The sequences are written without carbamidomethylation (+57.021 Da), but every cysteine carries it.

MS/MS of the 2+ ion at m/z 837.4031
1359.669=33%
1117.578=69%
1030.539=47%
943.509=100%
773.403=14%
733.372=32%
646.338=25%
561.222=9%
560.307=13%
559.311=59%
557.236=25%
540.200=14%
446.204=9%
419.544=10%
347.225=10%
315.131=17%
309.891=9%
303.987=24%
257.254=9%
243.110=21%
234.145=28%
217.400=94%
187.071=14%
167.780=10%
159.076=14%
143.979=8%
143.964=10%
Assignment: DAQNQSSPLSSPDISK - 0.99
Molecular formula: C68H112N20O29; Calculated monoisotopic mass: 1672.7904 Da; Backbone bonds with an ion: 10 of 15; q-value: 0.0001; From protein: Ceramide synthase (tlcd3a, A0A0G2KHZ9); Residues: 260-275; Species: Danio rerio; Neutral mass: 1672.792 Da; Residues the ladder does not order: D1-A2, N4-Q5, P8-L9, P12-D13, S15-K16
Matched peaks:
- 943.509: y9+
- 1117.578: y11+
- 559.311: y5+
- 1030.539: y10+
- 1359.669: y13+
- 733.372: y7+
- 234.145: y2+
- 646.338: y6+
- 557.236: b5+
- 243.110: int. QN
- 315.131: b3+
- 187.071: b2+
- 540.200: b5-NH3+
- 159.076: a2+
- 347.225: y3+

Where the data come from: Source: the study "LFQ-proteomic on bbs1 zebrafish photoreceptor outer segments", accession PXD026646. The specimen is from Danio rerio. Conditions of this sample: material: photoreceptor outer segments (retina); genotype: bbs1 knockout; time: adult, 5 months; extract: sucrose gradient enriched outer segments. The digest was prepared with trypsin. Which instrument and fragmentation? Q Exactive HF and HCD.